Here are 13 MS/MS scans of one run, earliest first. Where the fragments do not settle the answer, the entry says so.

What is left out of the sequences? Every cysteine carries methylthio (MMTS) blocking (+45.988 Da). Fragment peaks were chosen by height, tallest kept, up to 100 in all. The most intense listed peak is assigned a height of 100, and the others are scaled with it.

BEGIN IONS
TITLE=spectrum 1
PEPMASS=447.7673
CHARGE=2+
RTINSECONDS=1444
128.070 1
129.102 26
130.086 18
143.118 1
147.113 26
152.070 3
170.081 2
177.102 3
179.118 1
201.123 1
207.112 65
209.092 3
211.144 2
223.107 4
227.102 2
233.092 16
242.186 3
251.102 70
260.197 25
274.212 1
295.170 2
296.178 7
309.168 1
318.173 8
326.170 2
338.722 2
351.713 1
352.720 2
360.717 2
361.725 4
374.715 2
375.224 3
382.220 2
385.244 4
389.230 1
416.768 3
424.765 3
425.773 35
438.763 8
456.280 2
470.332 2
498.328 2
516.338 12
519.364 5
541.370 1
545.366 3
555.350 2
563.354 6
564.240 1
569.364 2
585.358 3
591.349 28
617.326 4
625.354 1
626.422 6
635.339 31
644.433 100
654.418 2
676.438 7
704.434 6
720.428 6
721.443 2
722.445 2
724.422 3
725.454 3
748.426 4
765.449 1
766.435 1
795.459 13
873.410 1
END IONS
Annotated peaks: none made
Proposed sequence: not identified

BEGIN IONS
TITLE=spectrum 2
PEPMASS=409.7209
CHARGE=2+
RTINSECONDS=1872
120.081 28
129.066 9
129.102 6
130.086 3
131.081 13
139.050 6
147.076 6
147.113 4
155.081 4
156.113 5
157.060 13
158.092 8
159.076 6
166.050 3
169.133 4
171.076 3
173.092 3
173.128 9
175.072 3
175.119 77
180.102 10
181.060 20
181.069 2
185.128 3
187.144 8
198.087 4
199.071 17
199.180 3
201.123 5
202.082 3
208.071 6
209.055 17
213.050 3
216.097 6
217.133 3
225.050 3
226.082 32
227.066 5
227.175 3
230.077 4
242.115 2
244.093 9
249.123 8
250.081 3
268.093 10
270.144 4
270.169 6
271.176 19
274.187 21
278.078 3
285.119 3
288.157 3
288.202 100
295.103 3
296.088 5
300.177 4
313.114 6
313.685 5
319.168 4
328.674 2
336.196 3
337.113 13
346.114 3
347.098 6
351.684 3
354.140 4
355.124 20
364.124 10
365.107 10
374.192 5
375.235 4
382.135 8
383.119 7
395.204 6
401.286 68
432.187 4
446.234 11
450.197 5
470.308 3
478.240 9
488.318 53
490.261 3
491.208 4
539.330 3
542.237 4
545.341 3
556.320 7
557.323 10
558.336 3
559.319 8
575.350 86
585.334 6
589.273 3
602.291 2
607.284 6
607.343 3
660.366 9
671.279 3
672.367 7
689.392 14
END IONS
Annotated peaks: 147.076: internal-SS-28, 157.060: internal-SS-18, 158.092: y1-17, 173.128: internal-SL-28, 175.072: internal-SS, 175.119: y1, 199.180: internal-LI-28, 201.123: internal-SL, 202.082: internal-NS, 216.097: a2, 226.082: b2-18, 227.066: b2-17, 227.175: internal-LI, 244.093: b2, 270.144: internal-SSL-18, 271.176: y2-17, 288.157: internal-SSL, 288.202: y2, 313.114: b3-18, 336.196: y6-18^2+, 401.286: y3, 470.308: y4-18, 488.318: y4, 575.350: y5, 672.367: y6-17, 689.392: y6
Proposed sequence: ENSSLIR
Estimated probability: 0.50
Alternatives: ENSSILR [0.50]
Leucine and isoleucine cannot be told apart here.

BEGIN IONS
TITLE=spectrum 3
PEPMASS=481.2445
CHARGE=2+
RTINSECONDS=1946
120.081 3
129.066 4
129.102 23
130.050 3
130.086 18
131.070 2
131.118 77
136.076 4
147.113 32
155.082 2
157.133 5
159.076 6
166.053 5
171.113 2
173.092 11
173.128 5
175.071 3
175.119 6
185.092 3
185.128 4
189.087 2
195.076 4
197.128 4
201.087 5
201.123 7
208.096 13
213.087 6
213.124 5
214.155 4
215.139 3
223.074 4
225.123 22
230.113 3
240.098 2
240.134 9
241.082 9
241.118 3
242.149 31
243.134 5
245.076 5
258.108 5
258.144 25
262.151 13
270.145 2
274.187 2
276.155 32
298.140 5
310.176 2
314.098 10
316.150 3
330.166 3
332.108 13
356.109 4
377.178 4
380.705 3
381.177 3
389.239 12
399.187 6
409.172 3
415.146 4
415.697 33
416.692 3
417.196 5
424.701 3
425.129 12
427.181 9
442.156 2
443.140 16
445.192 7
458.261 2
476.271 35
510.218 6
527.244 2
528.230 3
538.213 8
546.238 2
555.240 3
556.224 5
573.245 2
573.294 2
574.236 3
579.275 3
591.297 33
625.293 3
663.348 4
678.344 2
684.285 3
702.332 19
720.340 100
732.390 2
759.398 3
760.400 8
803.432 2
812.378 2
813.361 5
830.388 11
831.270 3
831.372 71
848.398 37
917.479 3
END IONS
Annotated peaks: 129.102: y1-18, 130.086: y1-17, 147.113: y1, 173.128: internal-SL-28, 201.123: internal-SL, 214.155: a2, 215.139: internal-LE-28, 225.123: b2-17, 230.113: internal-QE-28, 240.098: internal-QE-18, 242.149: b2, 243.134: internal-LE, 245.076: internal-ED, 258.108: internal-QE, 258.144: y2-18, 276.155: y2, 298.140: internal-DSL-18, 314.098: internal-EDS-18, 316.150: internal-DSL, 330.166: internal-SLE, 332.108: internal-EDS, 389.239: y3, 415.697: y7-18^2+, 424.701: y7^2+, 445.192: internal-EDSL, 458.261: y4-18, 476.271: y4, 555.240: b5-18, 556.224: b5-17, 573.245: b5, 591.297: y5, 702.332: y6-18, 720.340: y6, 830.388: y7-18, 831.372: y7-17, 848.398: y7
Proposed sequence: LQEDSLEK
Estimated probability: 0.99
Molecular formula: C40H68N10O17
Intensity explained: 63%

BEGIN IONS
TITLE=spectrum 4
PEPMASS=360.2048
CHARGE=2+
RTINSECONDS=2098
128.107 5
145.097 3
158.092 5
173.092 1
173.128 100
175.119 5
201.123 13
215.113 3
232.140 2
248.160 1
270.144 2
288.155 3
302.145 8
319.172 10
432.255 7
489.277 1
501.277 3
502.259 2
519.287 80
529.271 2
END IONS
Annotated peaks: 158.092: y1-17, 173.128: a2, 175.119: y1, 201.123: b2, 215.113: y2-17, 232.140: y2, 270.144: b3-18, 288.155: b3, 302.145: y3-17, 319.172: y3, 432.255: y4, 501.277: y5-18, 502.259: y5-17, 519.287: y5
Proposed sequence: SISLSGR
Estimated probability: 0.90
Molecular formula: C29H54N10O11
Intensity explained: 95%

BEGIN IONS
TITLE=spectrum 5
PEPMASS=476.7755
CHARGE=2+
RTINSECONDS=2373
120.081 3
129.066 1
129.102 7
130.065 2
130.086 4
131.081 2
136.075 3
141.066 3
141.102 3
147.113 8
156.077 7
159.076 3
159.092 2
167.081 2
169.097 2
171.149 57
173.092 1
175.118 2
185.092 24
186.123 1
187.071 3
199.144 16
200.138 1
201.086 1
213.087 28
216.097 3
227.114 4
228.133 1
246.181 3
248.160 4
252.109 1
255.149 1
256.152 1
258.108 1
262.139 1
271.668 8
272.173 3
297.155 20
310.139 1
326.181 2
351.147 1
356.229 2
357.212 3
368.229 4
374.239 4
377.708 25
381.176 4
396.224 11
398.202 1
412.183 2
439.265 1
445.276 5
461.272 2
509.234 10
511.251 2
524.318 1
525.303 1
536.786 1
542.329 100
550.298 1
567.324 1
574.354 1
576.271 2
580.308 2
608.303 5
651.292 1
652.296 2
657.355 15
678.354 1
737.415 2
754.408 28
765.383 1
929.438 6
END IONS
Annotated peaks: 129.102: y1-18, 130.086: y1-17, 141.102: internal-PA-28, 147.113: y1, 169.097: internal-PA, 171.149: a2, 185.092: internal-PD-28, 199.144: b2, 200.138: internal-QV-28, 213.087: internal-PD, 228.133: internal-QV, 246.181: y2, 271.668: y5^2+, 297.155: internal-PAQ, 310.139: internal-PDP, 356.229: y3-18, 357.212: y3-17, 374.239: y3, 377.708: y7^2+, 381.176: internal-PDPA, 396.224: internal-PAQV, 412.183: internal-DPAQ, 445.276: y4, 509.234: internal-PDPAQ, 525.303: y5-17, 542.329: y5, 608.303: internal-PDPAQV, 657.355: y6, 754.408: y7
Proposed sequence: VVPDPAQVK
Estimated probability: 0.99
Molecular formula: C43H73N11O13
Intensity explained: 81%
Taxon: Marchantia polymorpha

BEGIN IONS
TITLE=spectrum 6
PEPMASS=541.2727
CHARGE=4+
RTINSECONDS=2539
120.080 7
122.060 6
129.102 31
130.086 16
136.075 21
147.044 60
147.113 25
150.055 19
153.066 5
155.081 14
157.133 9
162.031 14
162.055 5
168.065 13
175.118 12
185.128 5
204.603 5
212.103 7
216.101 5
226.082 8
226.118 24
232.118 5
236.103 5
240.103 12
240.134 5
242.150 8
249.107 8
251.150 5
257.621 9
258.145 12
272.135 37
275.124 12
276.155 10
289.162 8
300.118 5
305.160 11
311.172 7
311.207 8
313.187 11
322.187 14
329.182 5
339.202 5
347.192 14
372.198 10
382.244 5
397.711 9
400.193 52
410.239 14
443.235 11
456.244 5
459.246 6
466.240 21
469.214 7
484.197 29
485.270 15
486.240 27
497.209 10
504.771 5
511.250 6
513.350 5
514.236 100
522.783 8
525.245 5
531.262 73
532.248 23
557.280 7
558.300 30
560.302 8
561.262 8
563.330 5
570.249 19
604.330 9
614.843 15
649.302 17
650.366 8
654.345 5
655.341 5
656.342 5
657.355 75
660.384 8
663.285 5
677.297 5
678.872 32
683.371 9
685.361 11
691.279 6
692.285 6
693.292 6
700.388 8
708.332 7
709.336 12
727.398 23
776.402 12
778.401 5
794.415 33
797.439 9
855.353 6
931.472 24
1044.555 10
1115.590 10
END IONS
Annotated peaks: none made
Proposed sequence: none found

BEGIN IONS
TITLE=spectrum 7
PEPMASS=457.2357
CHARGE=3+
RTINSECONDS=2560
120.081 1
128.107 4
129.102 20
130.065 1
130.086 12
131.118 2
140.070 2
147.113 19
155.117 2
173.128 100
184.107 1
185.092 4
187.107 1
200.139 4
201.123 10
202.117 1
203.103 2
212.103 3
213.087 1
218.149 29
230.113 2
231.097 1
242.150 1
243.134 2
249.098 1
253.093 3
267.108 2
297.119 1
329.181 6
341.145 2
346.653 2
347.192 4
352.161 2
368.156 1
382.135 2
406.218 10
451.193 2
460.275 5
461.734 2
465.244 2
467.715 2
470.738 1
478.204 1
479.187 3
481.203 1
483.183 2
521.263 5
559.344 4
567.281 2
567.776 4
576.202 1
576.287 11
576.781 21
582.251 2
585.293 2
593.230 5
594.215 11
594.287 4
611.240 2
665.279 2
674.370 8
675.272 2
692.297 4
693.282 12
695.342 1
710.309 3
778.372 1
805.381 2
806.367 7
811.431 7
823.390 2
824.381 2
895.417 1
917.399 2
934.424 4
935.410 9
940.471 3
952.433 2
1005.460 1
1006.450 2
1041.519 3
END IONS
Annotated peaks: 129.102: y1-18, 130.086: y1-17, 147.113: y1, 200.139: y2-18, 201.123: y2-17, 202.117: a2, 212.103: b2-18, 213.087: b2-17, 218.149: y2, 230.113: b2, 329.181: y3-18, 347.192: y3, 567.776: b9-18^2+, 576.781: b9^2+, 806.367: b6-18
Proposed sequence: QTM(+15.99)RQYAKEAK
Estimated probability: 0.85
Alternatives: none of these [0.15]
Molecular formula: C57H96N18O19S
Intensity explained: 33%
Taxon: Marchantia polymorpha

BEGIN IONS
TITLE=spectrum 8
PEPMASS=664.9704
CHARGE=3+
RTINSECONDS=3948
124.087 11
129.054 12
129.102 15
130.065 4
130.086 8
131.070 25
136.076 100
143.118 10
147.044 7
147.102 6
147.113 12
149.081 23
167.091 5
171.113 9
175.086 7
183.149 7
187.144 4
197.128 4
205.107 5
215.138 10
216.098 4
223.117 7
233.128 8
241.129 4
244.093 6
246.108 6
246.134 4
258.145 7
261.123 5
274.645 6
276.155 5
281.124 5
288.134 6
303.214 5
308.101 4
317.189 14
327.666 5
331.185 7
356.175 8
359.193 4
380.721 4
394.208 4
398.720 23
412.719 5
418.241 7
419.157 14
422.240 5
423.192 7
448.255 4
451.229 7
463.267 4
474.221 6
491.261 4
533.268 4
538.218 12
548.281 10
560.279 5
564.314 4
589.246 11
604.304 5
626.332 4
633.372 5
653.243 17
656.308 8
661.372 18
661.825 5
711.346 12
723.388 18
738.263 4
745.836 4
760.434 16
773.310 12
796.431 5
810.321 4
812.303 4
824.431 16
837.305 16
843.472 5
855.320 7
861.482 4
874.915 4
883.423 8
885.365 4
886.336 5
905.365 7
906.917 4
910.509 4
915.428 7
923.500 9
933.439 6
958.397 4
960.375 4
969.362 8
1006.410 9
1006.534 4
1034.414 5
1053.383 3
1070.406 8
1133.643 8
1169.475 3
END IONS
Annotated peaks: none made
Proposed sequence: no confident match

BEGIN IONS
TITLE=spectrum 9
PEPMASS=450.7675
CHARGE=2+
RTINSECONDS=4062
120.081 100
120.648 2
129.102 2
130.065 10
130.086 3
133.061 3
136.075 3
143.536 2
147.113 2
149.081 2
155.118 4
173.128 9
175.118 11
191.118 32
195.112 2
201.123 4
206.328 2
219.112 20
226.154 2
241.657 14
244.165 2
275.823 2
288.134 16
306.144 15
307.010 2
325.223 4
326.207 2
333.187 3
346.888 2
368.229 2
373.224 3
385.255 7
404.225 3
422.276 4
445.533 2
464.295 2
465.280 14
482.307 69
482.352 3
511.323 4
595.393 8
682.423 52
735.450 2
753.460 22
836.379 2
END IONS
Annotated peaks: 120.081: imm(F), 173.128: internal-SL-28, 175.118: y1, 191.118: a2, 195.112: internal-PP, 201.123: internal-SL, 219.112: b2, 241.657: y4^2+, 288.134: b3-18, 306.144: b3, 368.229: y3-17, 385.255: y3, 464.295: y4-18, 465.280: y4-17, 482.307: y4, 595.393: y5, 682.423: y6, 735.450: y7-18, 753.460: y7
Proposed sequence: FASLPPIR
Estimated probability: 0.95
Molecular formula: C43H69N11O10
Intensity explained: 85%
Taxon: Marchantia polymorpha

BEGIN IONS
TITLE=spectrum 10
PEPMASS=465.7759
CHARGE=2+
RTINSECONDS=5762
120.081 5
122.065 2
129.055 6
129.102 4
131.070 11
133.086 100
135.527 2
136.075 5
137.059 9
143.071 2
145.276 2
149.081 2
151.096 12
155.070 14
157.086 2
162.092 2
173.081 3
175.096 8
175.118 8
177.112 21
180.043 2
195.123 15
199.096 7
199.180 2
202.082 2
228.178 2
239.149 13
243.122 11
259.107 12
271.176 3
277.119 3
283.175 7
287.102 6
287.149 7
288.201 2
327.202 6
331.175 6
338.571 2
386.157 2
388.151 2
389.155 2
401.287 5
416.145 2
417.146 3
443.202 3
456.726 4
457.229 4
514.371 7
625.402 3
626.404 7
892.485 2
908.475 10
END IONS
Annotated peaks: none made
Proposed sequence: none found

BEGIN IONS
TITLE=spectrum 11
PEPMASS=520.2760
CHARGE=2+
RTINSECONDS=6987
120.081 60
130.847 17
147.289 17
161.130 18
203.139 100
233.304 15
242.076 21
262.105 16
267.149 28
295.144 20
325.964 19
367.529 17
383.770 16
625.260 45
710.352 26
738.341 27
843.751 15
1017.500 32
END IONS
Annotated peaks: none made
Proposed sequence: unknown

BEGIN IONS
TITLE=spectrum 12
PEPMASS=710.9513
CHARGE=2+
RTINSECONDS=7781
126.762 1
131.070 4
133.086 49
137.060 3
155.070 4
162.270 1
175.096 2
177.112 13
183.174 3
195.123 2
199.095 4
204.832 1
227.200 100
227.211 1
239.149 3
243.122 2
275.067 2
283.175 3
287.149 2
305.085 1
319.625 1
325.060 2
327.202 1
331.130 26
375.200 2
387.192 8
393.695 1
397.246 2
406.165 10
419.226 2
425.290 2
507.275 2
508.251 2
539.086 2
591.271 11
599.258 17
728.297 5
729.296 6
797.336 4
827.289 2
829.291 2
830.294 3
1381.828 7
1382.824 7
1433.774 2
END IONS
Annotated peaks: none made
Proposed sequence: not identified

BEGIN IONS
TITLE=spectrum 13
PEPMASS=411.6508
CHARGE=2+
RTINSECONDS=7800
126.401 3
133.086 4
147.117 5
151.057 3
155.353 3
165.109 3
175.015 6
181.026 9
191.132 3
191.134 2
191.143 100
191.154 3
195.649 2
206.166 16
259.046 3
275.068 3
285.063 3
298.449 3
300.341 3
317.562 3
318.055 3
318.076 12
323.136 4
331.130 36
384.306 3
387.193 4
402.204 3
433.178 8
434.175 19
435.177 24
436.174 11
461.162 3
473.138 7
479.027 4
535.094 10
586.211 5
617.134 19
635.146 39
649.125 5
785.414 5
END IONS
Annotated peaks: none made
Proposed sequence: no confident match

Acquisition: The sample was prepared from Marchantia polymorpha. The digestion used trypsin. Fragmentation by HCD; spectra measured on Orbitrap Exploris 480.